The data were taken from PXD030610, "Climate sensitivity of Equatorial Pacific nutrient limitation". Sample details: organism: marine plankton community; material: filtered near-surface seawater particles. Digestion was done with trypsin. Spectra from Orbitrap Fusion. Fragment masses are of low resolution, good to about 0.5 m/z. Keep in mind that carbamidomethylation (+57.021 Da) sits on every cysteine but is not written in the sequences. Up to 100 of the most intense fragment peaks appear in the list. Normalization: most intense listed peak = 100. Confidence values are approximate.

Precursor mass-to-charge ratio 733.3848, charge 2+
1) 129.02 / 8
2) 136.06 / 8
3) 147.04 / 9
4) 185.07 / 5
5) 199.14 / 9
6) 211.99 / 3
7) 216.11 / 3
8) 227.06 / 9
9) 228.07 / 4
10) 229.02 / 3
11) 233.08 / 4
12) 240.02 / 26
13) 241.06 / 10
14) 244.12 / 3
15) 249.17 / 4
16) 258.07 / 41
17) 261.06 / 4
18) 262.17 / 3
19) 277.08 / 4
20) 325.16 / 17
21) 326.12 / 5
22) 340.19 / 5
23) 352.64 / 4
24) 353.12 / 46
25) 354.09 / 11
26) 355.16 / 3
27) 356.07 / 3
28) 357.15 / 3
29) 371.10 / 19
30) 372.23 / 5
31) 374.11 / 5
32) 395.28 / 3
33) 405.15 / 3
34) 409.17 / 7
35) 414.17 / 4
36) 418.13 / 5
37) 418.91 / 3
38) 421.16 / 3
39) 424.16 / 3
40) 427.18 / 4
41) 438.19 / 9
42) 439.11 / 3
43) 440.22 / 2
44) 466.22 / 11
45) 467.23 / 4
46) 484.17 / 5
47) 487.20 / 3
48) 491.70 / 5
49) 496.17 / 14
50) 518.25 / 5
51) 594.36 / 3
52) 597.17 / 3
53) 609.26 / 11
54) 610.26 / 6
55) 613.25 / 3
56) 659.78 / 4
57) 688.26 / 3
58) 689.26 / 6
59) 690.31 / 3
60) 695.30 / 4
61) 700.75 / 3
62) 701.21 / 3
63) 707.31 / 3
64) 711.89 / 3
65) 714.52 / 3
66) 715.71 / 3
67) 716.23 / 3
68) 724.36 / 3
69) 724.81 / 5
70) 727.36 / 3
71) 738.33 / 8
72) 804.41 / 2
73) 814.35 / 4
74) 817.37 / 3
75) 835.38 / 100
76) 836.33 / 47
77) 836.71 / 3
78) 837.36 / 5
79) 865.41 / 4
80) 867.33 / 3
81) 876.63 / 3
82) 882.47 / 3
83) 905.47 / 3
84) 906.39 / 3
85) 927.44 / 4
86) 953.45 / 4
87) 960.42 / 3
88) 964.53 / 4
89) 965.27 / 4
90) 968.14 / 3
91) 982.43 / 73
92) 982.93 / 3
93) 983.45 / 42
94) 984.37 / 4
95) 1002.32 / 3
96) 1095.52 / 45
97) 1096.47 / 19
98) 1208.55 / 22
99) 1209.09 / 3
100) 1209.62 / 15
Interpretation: EQLIFPEISFDK - 50%; else EQIIFPEISFDK - 50%
I/L variants: identical fragment masses.
Peak identities (top candidate): 129.02 = y1-H2O | 147.04 = y1 | 240.02 = b2-H2O | 244.12 = y2-H2O | 258.07 = b2 | 353.12 = b3-H2O | 371.10 = b3 | 372.23 = b3 M+1 | 409.17 = y3 | 466.22 = b4-H2O | 484.17 = b4 | 496.17 = y4 | 609.26 = y5 | 610.26 = y5 M+1 | 613.25 = b5-H2O | 738.33 = y6 | 817.37 = y7-H2O | 835.38 = y7 | 836.33 = y7 M+1 | 953.45 = b8-NH3 | 982.43 = y8 | 1095.52 = y9 | 1096.47 = y9 M+1 | 1208.55 = y10